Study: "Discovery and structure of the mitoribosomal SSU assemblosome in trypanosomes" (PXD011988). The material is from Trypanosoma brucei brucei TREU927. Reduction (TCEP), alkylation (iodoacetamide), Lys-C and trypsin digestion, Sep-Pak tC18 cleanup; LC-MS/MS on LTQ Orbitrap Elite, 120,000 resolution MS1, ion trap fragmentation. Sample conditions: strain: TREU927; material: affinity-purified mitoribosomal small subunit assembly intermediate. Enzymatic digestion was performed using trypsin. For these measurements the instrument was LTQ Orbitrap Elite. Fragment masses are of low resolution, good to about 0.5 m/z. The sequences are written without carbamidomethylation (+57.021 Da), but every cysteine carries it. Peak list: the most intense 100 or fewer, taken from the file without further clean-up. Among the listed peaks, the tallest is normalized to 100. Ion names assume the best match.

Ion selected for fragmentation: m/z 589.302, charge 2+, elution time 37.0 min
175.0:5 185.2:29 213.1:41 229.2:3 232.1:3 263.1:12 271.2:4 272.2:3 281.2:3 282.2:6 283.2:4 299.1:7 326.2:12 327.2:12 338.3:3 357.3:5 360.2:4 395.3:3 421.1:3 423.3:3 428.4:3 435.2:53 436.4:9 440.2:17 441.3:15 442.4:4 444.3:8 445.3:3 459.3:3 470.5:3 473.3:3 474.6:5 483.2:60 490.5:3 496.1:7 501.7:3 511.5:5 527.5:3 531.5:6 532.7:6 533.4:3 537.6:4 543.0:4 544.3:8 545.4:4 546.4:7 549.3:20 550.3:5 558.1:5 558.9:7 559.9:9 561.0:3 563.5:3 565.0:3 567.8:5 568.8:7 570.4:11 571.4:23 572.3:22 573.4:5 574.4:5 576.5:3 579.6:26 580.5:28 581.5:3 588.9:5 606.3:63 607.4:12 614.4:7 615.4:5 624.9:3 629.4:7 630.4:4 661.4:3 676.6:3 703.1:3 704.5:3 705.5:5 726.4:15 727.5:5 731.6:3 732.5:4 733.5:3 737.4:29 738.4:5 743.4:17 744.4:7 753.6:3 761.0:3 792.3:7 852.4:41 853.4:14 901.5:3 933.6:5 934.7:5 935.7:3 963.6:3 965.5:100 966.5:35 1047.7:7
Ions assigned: y2 = 338.3 | y3 = 435.2 | y4 = 549.3 | y5 = 606.3 | y6 = 737.4 | y7 = 852.4 | y8 = 965.5 | y8++ = 483.2 | b2 = 213.1 | b3 = 326.2 | b4 = 441.3 | b5 = 572.3 | b6 = 629.4 | b7 = 743.4 | b4-H2O = 423.3 | b7-NH3 = 726.4 | a2 = 185.2 | a5 = 544.3 | parent-H2O++ = 580.5 | y3 M+1 = 436.4 | b4 M+1 = 442.4 | y4 M+1 = 550.3 | b5 M+1 = 573.4 | y5 M+1 = 607.4 | b6 M+1 = 630.4 | b7-NH3 M+1 = 727.5 | y6 M+1 = 738.4 | b7 M+1 = 744.4 | y7 M+1 = 853.4 | y8 M+1 = 966.5
Top hit: LVLDMGNPYR
Estimated confidence: 0.99
Not ruled out: none close
Modifications: none
Formula: C52H84N14O15S
Calculated monoisotopic mass: 1176.5961 Da
Matched intensity: 64%
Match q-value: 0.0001
Stretches of unproven order: L1-V2, Y9-R10